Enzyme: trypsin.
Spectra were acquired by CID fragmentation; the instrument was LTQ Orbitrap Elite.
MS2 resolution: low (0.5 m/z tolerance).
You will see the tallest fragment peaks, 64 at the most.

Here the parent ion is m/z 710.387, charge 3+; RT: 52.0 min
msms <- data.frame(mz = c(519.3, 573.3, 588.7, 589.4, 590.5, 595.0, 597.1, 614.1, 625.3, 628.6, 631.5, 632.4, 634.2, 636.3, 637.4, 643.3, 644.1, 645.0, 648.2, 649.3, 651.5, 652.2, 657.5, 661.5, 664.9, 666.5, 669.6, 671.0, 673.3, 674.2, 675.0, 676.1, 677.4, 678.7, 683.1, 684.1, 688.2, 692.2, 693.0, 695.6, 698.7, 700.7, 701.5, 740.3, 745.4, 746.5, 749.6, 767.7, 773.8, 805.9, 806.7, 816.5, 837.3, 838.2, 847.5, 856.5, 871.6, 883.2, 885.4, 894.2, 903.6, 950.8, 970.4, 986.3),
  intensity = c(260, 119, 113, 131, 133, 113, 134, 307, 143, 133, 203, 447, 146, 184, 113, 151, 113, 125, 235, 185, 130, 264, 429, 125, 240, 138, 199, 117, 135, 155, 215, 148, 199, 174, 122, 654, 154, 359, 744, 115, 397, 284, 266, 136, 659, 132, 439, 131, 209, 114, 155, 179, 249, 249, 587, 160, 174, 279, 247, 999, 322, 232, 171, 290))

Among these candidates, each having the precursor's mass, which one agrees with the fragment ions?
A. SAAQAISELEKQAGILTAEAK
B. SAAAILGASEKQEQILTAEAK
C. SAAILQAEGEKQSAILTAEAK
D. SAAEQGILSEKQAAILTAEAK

Answer: C

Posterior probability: 99%
Explained peaks: 519.3 (y5), 632.4 (y6), 745.4 (y7), 816.5 (y8), 903.6 (y9), 645.0 (y12++), 894.2 (y17++), 950.8 (y18++), 986.3 (y19++), 970.4 (b10), 614.1 (b12++), 657.5 (b13++), 693.0 (b14++), 749.6 (b15++), 856.5 (b17++), 746.5 (y7 isotope)